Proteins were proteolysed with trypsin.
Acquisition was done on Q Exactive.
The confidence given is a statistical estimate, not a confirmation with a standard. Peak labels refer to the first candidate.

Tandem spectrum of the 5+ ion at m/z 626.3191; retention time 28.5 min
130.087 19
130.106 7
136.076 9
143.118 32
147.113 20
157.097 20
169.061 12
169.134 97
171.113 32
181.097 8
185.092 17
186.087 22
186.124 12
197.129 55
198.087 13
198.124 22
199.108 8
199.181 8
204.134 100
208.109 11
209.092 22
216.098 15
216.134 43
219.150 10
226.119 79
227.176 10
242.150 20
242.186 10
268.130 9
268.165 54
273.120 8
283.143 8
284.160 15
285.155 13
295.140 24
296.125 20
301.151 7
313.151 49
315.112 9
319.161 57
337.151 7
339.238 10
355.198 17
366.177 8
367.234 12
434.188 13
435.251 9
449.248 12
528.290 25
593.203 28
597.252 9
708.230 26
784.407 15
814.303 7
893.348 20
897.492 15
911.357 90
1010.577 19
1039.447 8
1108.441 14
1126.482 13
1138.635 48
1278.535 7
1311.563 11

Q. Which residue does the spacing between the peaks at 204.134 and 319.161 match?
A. Between the peaks lies a gap of 115.027, matching asparagine (N) with deamidation, for which the residue mass is 115.027.

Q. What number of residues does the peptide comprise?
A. Peptide length = 28 residues.

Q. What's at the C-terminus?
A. It is lysine (K).

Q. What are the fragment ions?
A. 147.113 y1 +K, 204.134 y2 +G, 319.161 y3 +N(+0.98), 434.188 y4 +D, 597.252 y5 +Y, 814.303 y7 +GC(+57.02), 911.357 y8 +P, 1039.447 y9 +K, 1126.482 y10 +S, 1311.563 y12 +GQ, 528.290 b4, 784.407 b6 +QQ, 897.492 b7 +I, 449.248 b7^2, 1010.577 b8 +I, 1138.635 b9 +Q, 130.087 y1-17, 186.124 y2-18, 301.151 y3-18, 893.348 y8-18, 268.165 internal PVA, 273.120 internal GQS, 284.160 internal SPV, 285.155 internal VGQ, 295.140 internal PQS-18, 313.151 internal PQS, 315.112 internal PGC(+57.02), 355.198 internal SPVA, 367.234 internal PVAV, 593.203 internal PGC(+57.02)YD, 708.230 internal PGC(+57.02)YDN(+0.98), 136.076 Imm-Y

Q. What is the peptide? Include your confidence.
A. KRQDQQIIQPQSPVAVGQSKPGC(+57.02)YDN(+0.98)GK (0.99)